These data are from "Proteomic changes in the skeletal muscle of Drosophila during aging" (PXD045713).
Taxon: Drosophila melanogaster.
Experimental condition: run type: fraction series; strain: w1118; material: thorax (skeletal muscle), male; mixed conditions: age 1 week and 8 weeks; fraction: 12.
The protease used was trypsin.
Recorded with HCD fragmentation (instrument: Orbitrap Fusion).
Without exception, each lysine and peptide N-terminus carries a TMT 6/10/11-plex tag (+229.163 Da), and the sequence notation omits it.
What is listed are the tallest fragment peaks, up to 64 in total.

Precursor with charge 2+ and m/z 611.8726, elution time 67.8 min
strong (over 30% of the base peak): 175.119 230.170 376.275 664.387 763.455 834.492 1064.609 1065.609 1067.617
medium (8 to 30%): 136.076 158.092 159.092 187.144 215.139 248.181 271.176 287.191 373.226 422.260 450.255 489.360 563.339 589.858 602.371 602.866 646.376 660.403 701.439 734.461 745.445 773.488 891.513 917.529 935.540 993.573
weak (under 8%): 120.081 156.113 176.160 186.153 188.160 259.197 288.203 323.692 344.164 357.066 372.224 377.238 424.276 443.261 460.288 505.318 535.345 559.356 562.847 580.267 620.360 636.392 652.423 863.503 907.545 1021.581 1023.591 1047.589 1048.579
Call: GYLTVATLR
Probability: 0.99
PTMs: only the fixed ones
Molecular formula: C53[13C]4H96N13[15N]O15
Monoisotopic mass: 1221.7284 Da
From protein: RH03361p (TpnC4, Q8SZM6)
Residues: 104-112
Neutral mass: 1221.731 Da
Residues whose order the peaks leave open: none
Marked peaks:
230.170,whole tag
175.119,y1
664.387,b4
763.455,b5
834.492,b6
935.540,b7
563.339,b3
450.255,b2
646.376,b4-H2O
917.529,b7-H2O
773.488,y7
287.191,b1
271.176,y2-NH3
422.260,a2
660.403,y6
158.092,y1-NH3
602.866,precursor-H2O 2+
136.076,immonium Y
187.144,int(LT-CO)
215.139,int(LT)
745.445,b5-H2O
535.345,a3
559.356,y5
372.224,y3-NH3
288.203,y2
460.288,y4
907.545,a7
259.197,a1
443.261,y4-NH3
636.392,a4